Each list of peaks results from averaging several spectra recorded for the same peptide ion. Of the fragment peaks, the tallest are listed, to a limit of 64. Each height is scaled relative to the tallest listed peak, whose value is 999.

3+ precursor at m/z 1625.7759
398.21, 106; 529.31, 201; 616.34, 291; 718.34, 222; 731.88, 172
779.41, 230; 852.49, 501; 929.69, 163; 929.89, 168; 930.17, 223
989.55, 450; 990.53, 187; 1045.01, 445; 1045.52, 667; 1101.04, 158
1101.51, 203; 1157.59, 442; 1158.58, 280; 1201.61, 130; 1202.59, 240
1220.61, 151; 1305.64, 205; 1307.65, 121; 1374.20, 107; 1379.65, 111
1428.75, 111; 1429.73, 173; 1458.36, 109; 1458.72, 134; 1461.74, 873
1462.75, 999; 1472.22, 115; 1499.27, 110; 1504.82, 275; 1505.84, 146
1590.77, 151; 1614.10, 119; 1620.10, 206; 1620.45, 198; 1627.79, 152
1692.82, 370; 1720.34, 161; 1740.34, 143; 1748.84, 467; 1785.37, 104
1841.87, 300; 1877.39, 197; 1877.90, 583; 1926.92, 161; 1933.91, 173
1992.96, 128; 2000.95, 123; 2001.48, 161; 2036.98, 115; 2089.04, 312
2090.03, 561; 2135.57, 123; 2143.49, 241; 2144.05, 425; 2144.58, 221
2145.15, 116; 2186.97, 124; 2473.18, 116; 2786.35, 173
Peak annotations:
529.31  y(4)
616.34  y(5)
779.41  y(6)
989.55  y(8)
1220.61  y(11)
1307.65  y(12)
1461.74  y(14)
1590.77  y(15)
2089.04  y(21)
1045.01  y(21)++
1429.73  y(27)++
1627.79  y(31)++
1720.34  y(34)++
1748.84  y(35)++
1841.87  y(36)++
1877.39  y(37)++
1926.92  y(38)++
1379.65  b(13)
2473.18  b(25)
1202.59  y(11)-H2O
1740.34  y(35)-NH3++
2000.95  b(21)-NH3
1620.10  precursor-NH3+++
398.21  internal-PSGGV
1045.52  y(21)++ iso1
1462.75  y(14) iso1
1620.45  precursor-NH3+++ iso1
1877.90  y(37)++ iso1
2090.03  y(21) iso1
First choice: ISN[+0.9840]STSPTSFVAWGGGAGTTHLN[+0.9840]VQWQPSGGVTEPGSSGSPIYSPEKR (very likely, 90%)
Chemical formula: C213H320N58O74; Theoretical neutral mass: 4874.3060 Da; Explained intensity: 57%; Bonds covered: 17 of 47; Stretches of unproven order: I1-F10, G15-A17, G18-H21, L22-Q25, W26-Q27, P28-T33, P35-G36, S38-S40, P41-I42, P45-R48

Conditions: Sample source (organism): Escherichia coli. Dissociation method: HCD.